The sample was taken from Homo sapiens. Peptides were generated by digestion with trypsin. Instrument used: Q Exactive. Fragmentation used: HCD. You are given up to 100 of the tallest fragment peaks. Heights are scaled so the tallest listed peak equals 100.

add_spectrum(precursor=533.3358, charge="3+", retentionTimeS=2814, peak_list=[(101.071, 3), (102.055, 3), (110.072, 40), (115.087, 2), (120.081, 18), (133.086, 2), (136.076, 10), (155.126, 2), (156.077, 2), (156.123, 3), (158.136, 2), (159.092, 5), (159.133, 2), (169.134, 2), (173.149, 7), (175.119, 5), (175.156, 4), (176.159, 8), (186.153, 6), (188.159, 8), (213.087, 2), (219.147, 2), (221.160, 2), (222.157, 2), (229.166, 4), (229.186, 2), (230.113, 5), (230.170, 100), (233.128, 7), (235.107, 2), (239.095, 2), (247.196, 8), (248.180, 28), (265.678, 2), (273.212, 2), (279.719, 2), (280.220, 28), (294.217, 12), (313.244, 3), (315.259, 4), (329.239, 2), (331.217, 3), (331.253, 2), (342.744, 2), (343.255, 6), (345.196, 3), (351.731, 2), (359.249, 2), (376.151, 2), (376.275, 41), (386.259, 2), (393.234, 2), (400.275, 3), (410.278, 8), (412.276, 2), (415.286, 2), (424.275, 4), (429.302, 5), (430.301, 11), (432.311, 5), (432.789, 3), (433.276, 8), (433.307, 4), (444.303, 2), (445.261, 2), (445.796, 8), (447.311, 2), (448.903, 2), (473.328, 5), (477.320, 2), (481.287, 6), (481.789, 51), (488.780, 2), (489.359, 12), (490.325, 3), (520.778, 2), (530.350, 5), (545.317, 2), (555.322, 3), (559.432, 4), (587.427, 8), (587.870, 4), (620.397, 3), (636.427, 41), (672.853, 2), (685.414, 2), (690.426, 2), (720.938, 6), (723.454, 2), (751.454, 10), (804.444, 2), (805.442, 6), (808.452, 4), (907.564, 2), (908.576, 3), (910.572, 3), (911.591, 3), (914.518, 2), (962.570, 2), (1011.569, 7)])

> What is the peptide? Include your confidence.
(tmt)-K(tmt)PYN(deam)FLK(tmt) (0.99)

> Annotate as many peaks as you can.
{"230.170": "intact tag", "481.789": "b4^2", "636.427": "y3", "376.275": "y1", "120.081": "Imm-F", "489.359": "y2", "294.217": "b1^2", "136.076": "Imm-Y", "751.454": "y4", "587.427": "b1", "1011.569": "y6", "424.275": "b3^2", "559.432": "a1", "555.322": "b5^2", "376.151": "PYN(deam) internal", "914.518": "y5", "342.744": "b2^2", "962.570": "b4", "359.249": "y1-17"}

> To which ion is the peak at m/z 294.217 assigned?
At m/z 294.217: b1^2, corresponding to the first residue (K), charge 2+.

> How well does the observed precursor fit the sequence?
Against the calculated m/z of 533.3355, the error is +0.5 ppm.